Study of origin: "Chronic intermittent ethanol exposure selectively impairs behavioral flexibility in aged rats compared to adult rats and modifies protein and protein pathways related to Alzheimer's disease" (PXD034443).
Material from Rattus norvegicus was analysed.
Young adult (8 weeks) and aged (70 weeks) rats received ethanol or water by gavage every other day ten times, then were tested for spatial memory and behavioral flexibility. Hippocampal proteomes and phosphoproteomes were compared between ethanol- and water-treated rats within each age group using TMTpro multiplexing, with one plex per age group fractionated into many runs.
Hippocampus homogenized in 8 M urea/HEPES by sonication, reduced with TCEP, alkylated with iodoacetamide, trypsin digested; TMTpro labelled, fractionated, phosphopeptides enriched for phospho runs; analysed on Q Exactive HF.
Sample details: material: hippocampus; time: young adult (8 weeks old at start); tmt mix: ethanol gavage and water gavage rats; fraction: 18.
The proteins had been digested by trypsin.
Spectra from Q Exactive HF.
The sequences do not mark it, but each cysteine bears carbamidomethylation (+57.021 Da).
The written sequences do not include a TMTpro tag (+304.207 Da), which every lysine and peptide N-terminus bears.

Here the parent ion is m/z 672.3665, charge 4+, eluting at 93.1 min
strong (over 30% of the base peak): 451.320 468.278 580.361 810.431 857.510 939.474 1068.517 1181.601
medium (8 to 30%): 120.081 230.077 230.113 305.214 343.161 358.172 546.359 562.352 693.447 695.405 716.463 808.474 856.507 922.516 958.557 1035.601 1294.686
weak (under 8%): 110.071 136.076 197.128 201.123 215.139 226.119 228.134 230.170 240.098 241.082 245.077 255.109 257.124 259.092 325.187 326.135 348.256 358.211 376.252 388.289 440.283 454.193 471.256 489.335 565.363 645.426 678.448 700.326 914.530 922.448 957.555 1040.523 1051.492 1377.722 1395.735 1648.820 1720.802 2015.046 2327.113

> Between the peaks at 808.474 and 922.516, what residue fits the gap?
The observed gap, 114.042, agrees with the residue mass of asparagine (N), 114.043.

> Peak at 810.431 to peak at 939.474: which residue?
Taking the difference yields 129.043, in agreement with glutamate (E), residue mass 129.043.

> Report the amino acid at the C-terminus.
K, lysine.

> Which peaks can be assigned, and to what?
y1 at 451.320, y2 at 580.361, y3 at 693.447, y4 at 808.474, y5 at 922.516, y6 at 1035.601, b1 at 468.278, b3 at 695.405, b4 at 810.431, b5 at 939.474, b6 at 1068.517, b7 at 1181.601, b8 at 1294.686, b9 at 1395.735, y2-H2O at 562.352, b5-NH3 at 922.448, b6-NH3 at 1051.492, b9-H2O at 1377.722, a1 at 440.283, a6 at 1040.523, internal IT-H2O at 197.128, internal IT at 215.139, internal LN at 228.134, internal ND at 230.077, internal TQ at 230.113, internal EE-H2O at 241.082, internal DE at 245.077, internal QQ at 257.124, internal EE at 259.092, internal LND at 343.161, internal TQQ at 358.172, internal ITQQ at 471.256, immonium Y at 136.076, tag ion at 305.214

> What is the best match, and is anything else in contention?
* YLNDEELITQQLNDLEK, probability 99%

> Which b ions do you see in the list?
b1, b3, b4, b5, b6, b7, b8 and b9.

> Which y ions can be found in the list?
y1, y2, y3, y4, y5 and y6.

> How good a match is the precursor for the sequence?
Calculated m/z 672.3662 implies an error of +0.4 ppm.

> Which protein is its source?
SRC kinase signaling inhibitor 1 (Srcin1, Q9QXY2), residues 756 to 772.